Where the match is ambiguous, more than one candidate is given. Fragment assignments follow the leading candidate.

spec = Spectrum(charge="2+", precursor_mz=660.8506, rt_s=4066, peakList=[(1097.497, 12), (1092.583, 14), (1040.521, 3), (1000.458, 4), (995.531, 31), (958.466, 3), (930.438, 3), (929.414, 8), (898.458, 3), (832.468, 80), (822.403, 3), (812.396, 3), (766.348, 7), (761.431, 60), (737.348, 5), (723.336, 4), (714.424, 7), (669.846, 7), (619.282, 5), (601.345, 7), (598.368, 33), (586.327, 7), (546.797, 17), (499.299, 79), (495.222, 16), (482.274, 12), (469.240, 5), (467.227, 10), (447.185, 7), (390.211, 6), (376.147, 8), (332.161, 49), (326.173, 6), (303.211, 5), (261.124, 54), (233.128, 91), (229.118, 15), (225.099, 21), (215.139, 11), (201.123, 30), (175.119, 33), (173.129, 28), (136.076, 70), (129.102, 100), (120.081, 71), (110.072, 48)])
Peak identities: 136.08 = imm. Y, 175.12 = y1, 201.12 = a2, 229.12 = b2, 233.13 = internal PY-CO, 261.12 = internal PY, 326.17 = b3, 332.16 = internal PYA, 376.15 = internal DPY, 447.19 = internal DPYA, 482.27 = y4-NH3, 495.22 = internal PYAY, 499.30 = y4, 546.80 = y9(2+), 598.37 = y5, 723.34 = b6, 761.43 = y6, 822.40 = b7, 832.47 = y7, 995.53 = y8, 1092.58 = y9
Leading candidate: LDPYAYVPLNR, 99%
Mass error: -0.6 ppm; Backbone bonds with an ion: 7 of 10; From protein: RRP12-like protein (Rrp12, Q6P5B0); Protein positions: 1245-1255; Organism: Mus musculus

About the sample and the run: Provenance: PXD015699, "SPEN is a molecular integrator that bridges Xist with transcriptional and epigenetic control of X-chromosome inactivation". The sample derives from Mus musculus. Proteins were proteolysed with trypsin. Fragmentation was carried out by HCD, with Q Exactive HF-X as the instrument.